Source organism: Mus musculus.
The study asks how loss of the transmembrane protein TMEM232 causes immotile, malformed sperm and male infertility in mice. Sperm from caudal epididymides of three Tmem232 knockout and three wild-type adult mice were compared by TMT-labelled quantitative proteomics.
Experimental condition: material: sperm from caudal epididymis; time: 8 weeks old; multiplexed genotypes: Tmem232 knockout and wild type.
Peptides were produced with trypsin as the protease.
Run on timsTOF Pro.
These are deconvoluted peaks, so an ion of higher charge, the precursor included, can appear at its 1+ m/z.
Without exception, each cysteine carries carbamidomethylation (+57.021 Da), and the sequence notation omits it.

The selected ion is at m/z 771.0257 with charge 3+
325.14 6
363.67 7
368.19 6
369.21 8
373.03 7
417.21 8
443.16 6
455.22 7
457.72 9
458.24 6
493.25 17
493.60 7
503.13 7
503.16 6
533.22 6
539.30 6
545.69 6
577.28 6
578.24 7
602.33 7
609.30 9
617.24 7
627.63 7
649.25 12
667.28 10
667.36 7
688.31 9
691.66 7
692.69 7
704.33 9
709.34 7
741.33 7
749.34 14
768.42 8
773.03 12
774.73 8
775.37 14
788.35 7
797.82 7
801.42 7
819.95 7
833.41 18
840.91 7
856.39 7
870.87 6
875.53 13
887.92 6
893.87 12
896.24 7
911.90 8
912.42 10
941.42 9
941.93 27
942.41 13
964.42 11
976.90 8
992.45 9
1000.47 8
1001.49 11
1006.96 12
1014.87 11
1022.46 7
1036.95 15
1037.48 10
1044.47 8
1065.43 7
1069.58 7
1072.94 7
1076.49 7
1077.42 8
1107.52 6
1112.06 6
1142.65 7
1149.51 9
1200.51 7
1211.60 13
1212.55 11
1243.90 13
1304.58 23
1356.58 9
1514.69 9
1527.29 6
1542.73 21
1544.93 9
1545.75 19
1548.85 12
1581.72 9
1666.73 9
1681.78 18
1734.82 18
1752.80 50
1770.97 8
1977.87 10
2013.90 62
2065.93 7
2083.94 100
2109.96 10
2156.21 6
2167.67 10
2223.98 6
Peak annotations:
577.28: y4
1304.58: y10
709.34: y11++ +I
1681.78: y13 +TY
1752.80: y14 +A
941.42: y15++ +E
1006.96: y16++ +M
2083.94: y17 +A
1734.82: b15
688.31: y5-NH3
2065.93: y17-H2O
ID: NLAMEATYINHNFSQQ(+0.98)CLR
Confidence: tentative